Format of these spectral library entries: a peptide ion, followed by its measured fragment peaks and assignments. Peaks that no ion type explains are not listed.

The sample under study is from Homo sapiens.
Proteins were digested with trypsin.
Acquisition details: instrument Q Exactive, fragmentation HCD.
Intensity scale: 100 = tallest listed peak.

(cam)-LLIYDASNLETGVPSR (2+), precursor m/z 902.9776
136.0760,12% "immonium Y"
143.1181,73% "a1"
169.1337,3% "internal VP-CO"
175.1194,11% "y1"
185.0922,2% "internal PS"
197.1286,3% "internal VP"
199.1815,5% "internal LI-CO"
227.1762,4% "internal LI"
254.1501,3% "internal GVP"
256.2022,100% "a2"
284.1972,71% "b2"
342.1761,2% "y3-NH3"
359.2045,45% "y3"
392.1824,2% "internal IYD"
397.2819,17% "b3"
515.2946,4% "y5"
616.3431,8% "y6"
675.3732,5% "b5"
745.3853,7% "y7"
858.4665,4% "y8"
972.5186,5% "y9"
1059.5431,10% "y10"
1130.5789,11% "y11"
1245.6038,16% "y12"
1391.6445,3% "y13-NH3"
1408.6736,32% "y13"
1521.7559,23% "y14"
1634.8391,3% "y15"
Conf.: highly likely